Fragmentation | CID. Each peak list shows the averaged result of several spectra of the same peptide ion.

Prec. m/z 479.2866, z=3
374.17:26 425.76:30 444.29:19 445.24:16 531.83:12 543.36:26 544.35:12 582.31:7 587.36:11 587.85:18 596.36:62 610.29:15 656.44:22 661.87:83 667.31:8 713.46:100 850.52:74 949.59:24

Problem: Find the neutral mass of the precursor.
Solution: Mass (neutral) 1434.838 Da, computed as (m/z − 1.00728) × 3.

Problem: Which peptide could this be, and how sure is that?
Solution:
1. IMEIVHGLVGLVR	0.99

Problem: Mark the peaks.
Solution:
444.29,y4+
543.36,y5+ +V
656.44,y6+ +L
713.46,y7+ +G
850.52,y8+ +H
425.76,y8++
949.59,y9+ +V
531.83,y10++ +I
596.36,y11++ +E
661.87,y12++ +M
374.17,b3+ +IME
587.36,y11-H2O++
587.85,y11-NH3++
544.35,y5+ M+1

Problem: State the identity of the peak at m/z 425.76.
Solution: The peak at m/z 425.76 belongs to y8++, i.e. the last 8 residues (HGLVGLVR), charge 2+.